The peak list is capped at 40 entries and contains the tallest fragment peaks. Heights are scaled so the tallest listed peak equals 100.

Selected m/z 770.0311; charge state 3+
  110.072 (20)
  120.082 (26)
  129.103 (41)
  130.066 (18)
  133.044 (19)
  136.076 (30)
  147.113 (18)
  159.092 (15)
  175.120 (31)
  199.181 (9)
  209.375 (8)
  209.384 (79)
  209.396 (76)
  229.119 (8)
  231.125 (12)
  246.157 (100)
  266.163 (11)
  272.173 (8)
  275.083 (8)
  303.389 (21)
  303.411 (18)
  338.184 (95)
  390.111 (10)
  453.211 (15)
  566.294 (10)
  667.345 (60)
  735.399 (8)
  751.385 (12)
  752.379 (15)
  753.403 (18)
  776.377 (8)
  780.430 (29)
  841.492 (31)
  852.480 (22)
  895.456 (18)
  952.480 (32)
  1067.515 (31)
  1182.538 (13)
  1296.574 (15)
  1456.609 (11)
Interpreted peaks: 175.120 y1 | 338.184 y2 | 453.211 y3 | 566.294 y4 | 667.345 y5 | 780.430 y6 | 895.456 y7 | 952.480 y8 | 1067.515 y9 | 1182.538 y10 | 1296.574 y11 | 1456.609 y12 | 266.163 b2 | 753.403 b6 | 852.480 b7 | 735.399 b6-H2O | 229.119 internal DI | 275.083 internal C(+57.02)N | 390.111 internal C(+57.02)ND | 110.072 imm H | 133.044 imm C(cam) | 136.076 imm Y | 159.092 imm W
Sequence: KHTLSWVC(+57.02)NDN(+0.98)GDITLDYR [98%]
Formula: C99H150N28O34S
Theoretical neutral mass: 2307.0590 Da
Mass error: +5.4 ppm
Bond coverage: 14 of 18
Order not fixed by the main ion series: K1-H2, T3-W6

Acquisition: Organism of origin: Drosophila melanogaster. Proteins were cut into peptides with trypsin. Method used for fragmentation: HCD.